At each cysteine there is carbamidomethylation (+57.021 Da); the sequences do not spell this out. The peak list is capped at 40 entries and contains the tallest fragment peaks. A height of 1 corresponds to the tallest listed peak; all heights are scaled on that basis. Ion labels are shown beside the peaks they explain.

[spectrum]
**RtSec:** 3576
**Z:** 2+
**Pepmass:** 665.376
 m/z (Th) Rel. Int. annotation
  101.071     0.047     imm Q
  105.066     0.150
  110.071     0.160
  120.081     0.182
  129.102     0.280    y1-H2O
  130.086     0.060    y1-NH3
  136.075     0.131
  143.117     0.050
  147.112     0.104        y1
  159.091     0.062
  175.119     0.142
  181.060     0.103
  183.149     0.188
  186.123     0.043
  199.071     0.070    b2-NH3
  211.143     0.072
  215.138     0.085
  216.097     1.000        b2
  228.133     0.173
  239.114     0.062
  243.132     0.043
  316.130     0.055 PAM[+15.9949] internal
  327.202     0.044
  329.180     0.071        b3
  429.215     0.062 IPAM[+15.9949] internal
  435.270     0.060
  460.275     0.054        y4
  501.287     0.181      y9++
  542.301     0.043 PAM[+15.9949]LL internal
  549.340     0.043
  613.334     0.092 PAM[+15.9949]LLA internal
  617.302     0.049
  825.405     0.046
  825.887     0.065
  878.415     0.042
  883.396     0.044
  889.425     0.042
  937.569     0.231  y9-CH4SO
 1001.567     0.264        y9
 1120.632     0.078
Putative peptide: SQIPAM[+15.9949]LLALEK
Confidence: 0.90
Chemical formula: C59H104N14O18S; Calculated monoisotopic mass: 1328.7374 Da; Explained intensity: 55%; Cleavages seen: 4 of 11; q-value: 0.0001; Precursor neutral mass: 1328.737 Da; Order not shown by the fragments: S1-Q2, P4-L8, A9-E11

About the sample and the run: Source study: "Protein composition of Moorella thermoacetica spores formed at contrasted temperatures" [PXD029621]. Sampled organism(s): Moorella thermoacetica ATCC 39073. The sample: strain: ATCC 39073; material: spores; treatment: sporulation at 55 °C; medium: meat liver agar; extract: total spore protein extract. Protein digestion was performed with trypsin. MS2 spectra: HCD, acquired on Exactive Plus.